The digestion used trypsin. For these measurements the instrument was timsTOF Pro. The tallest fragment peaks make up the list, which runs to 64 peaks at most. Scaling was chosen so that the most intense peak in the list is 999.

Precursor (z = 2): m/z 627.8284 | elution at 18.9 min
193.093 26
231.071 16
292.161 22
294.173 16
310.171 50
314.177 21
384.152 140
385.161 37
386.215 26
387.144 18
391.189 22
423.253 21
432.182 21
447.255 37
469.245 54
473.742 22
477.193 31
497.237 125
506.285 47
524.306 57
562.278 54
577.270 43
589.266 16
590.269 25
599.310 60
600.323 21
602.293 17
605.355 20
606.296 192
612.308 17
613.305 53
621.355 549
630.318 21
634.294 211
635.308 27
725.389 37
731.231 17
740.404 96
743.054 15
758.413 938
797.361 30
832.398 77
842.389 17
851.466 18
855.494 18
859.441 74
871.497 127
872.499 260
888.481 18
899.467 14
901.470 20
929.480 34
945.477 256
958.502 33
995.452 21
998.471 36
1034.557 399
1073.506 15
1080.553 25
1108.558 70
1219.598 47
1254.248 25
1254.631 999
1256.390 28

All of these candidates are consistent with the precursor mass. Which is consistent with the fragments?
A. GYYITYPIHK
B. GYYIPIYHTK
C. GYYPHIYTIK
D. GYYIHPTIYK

Select D (GYYIHPTIYK). For the b and y ions, the match counts are 7 for A, 7 for B, 7 for C and 13 for D.

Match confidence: near certain
Fragment ions:
- 193.09: a2
- 292.16: y2-H2O
- 310.17: y2
- 384.15: b3
- 423.25: y3
- 497.24: b4
- 506.29: y4-H2O
- 524.31: y4
- 577.27: int YYIH
- 599.31: y9++
- 606.30: a5
- 621.36: y5
- 634.29: b5
- 740.40: y6-H2O
- 758.41: y6
- 832.40: b7
- 871.50: y7
- 945.48: b8
- 1034.56: y8